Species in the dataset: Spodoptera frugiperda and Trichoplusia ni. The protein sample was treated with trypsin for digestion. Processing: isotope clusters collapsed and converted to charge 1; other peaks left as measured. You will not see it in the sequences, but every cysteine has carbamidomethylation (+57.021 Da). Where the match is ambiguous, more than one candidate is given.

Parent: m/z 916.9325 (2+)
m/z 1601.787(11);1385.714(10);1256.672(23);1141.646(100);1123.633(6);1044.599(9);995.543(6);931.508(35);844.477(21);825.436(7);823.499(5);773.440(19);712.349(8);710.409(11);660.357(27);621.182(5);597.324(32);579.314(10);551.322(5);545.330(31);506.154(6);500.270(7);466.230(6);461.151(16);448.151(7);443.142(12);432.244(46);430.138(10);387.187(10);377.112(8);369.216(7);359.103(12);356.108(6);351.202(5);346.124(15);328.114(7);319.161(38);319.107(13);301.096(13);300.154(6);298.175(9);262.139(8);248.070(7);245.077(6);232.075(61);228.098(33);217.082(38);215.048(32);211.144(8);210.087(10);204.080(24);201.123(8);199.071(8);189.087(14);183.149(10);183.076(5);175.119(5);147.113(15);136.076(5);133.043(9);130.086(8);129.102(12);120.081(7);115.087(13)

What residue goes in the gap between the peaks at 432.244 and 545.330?
The interval measures 113.086 and matches leucine or isoleucine (L/I), residue mass 113.084.

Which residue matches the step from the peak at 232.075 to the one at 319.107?
Taking the difference yields 87.032, in agreement with serine (S), residue mass 87.032.

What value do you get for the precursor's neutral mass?
Taking the proton mass 1.00728 off the m/z and then multiplying by 2 gives 1831.850 Da.

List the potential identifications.
ACSEEDPLSALDILGDK (high)

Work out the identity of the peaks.
y1-H2O = 129.102 | y1-NH3 = 130.086 | imm(C(cam)) = 133.043 | y1 = 147.113 | int(PL-CO) = 183.149 | int(SE-CO) = 189.087 | int(SE-H2O) = 199.071 | int(LS) = 201.123 | a2 = 204.080 | int(PL) = 211.144 | int(SE) = 217.082 | b2 = 232.075 | int(ED) = 245.077 | int(CS) = 248.070 | y2 = 262.139 | int(PLS) = 298.175 | int(ALD) = 300.154 | b3-H2O = 301.096 | b3 = 319.107 | y3 = 319.161 | int(SEE-H2O) = 328.114 | int(SEE) = 346.124 | int(CSE-H2O) = 359.103 | int(PLSA) = 369.216 | int(CSE) = 377.112 | int(SALD) = 387.187 | b4-H2O = 430.138 | y4 = 432.244 | b4 = 448.151 | int(SEED) = 461.151 | int(CSEE) = 506.154 | y5 = 545.330 | int(PLSALD) = 597.324 | y6 = 660.357 | y7 = 773.440 | y8 = 844.477 | y9 = 931.508 | y10 = 1044.599 | y11-H2O = 1123.633 | y11 = 1141.646 | y12 = 1256.672 | y13 = 1385.714 | y15 = 1601.787

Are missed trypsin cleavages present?
The peptide contains none.